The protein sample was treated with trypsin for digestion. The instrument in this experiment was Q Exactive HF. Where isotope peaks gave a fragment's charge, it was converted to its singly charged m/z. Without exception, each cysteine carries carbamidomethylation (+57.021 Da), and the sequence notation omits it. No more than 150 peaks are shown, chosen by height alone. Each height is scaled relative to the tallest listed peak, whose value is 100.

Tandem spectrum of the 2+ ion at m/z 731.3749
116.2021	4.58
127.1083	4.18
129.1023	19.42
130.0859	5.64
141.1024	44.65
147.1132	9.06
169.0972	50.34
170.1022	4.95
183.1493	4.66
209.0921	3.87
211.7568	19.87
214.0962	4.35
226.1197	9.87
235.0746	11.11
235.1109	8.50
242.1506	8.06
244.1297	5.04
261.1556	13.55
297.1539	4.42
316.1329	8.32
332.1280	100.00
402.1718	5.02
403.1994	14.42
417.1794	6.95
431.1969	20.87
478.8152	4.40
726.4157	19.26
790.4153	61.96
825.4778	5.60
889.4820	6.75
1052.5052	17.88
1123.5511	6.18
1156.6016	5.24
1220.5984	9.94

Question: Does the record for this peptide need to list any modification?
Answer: Yes, namely dioxidation on M6 and oxidation on M10.

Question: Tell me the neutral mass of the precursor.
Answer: Applying (m/z − 1.00728) × 2 yields 1460.735 Da.

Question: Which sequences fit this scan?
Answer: AGLPAM(+31.99)VPAM(+15.99)TINK
Certainty: probable, 90%
Other candidates: n/a

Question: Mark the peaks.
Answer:
129.1023: y(1)-H2O
130.0859: y(1)-NH3
147.1132: y(1)
242.1506: b(3)
244.1297: y(2)-NH3
261.1556: y(2)
316.1329: int PAM(+15.99)
332.1280: int PAM(+31.99)
417.1794: int PAM(+15.99)T
431.1969: int PAM(+31.99)V
726.4157: y(7)-CH4SO
790.4153: y(7)
889.4820: y(8)
1052.5052: y(9)
1123.5511: y(10)
1156.6016: y(11)-CH4SO
1220.5984: y(11)

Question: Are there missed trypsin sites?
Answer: Missed sites: 0.

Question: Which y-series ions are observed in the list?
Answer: y1, y2, y7, y8, y9, y10 and y11.